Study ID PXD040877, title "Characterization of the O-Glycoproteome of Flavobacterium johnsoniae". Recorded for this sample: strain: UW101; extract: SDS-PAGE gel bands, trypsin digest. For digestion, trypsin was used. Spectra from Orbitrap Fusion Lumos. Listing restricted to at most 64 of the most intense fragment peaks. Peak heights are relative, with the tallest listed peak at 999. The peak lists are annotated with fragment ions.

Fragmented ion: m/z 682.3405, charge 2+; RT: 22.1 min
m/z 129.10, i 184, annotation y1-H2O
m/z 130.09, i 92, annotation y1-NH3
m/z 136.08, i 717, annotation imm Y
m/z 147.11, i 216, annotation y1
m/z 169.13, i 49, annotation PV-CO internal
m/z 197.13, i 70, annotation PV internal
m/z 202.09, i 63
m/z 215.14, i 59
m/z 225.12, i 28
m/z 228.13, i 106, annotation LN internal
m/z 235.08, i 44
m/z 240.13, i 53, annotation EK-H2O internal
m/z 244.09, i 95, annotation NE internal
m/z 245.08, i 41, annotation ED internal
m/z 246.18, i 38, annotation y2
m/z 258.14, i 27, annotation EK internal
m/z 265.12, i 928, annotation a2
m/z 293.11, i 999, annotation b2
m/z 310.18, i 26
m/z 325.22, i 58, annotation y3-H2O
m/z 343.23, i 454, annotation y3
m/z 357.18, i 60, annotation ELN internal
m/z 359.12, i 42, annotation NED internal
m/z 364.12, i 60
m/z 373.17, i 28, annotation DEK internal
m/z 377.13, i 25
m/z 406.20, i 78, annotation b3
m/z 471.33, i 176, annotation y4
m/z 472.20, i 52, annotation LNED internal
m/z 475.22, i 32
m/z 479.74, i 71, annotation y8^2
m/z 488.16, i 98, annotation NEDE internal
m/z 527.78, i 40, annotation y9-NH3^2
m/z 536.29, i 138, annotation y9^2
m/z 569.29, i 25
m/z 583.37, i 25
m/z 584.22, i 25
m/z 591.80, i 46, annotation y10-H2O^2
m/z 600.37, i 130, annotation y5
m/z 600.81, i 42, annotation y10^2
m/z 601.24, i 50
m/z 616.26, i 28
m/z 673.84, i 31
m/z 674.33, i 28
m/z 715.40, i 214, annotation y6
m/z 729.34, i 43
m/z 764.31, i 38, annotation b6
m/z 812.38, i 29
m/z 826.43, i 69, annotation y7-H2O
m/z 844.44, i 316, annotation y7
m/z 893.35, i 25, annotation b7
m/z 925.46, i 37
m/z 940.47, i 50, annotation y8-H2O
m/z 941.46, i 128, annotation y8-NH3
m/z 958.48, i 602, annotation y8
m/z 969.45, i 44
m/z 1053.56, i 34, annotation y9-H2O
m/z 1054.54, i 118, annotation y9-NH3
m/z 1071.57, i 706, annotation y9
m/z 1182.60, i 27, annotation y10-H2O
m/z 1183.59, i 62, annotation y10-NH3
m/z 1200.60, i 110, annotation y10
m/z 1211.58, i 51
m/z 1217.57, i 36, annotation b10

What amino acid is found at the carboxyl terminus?
Lysine (K)

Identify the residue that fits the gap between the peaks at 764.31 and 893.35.
Measured gap 129.04 versus residue mass 129.04: a match to glutamate (E).

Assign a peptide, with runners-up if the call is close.
YELNEDEKPVK (confidence 99%)

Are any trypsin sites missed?
Missed sites: 0.

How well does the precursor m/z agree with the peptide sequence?
theoretical_mz=682.3406; error=-0.2 ppm.

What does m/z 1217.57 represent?
At m/z 1217.57: b10, corresponding to the first 10 residues (YELNEDEKPV), charge 1+.

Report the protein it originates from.
VWFA domain-containing protein (Fjoh_2058, A5FI82), residues 1206 to 1216.